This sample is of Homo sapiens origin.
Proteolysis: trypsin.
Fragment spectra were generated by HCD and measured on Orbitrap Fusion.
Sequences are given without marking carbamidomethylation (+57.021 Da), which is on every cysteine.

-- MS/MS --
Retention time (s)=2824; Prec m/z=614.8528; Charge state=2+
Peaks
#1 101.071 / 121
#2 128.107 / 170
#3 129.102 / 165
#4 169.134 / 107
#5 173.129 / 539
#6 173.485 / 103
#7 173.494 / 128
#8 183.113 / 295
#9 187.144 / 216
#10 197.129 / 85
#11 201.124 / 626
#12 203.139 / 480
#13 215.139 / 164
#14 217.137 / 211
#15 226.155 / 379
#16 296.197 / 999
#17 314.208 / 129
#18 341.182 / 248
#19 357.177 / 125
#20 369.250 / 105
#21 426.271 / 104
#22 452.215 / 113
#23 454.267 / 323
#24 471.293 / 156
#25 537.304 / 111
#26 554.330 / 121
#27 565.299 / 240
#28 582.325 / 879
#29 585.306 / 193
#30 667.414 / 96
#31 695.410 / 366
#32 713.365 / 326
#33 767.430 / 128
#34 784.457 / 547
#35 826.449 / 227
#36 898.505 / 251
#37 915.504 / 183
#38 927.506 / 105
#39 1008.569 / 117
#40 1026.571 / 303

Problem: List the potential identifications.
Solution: VTIMPKDIQLA, probability 99%

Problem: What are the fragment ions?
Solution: 101.07 [Imm-Q] | 173.13 [a2] | 183.11 [b2-H2O] | 187.14 [int. TI-CO] | 197.13 [int. TI-H2O] | 201.12 [b2] | 203.14 [y2] | 215.14 [int. TI] | 226.16 [int. PK] | 296.20 [b3-H2O] | 314.21 [b3] | 341.18 [int. PKD] | 357.18 [int. DIQ] | 426.27 [y4-H2O] | 454.27 [int. PKDI] | 582.33 [int. PKDIQ] | 695.41 [int. PKDIQL] | 767.43 [y7-NH3] | 784.46 [y7] | 898.51 [b8] | 915.50 [y8] | 1026.57 [b9]

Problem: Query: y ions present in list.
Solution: y2, y7 and y8.

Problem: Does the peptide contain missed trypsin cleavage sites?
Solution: 1 left uncut: after K6.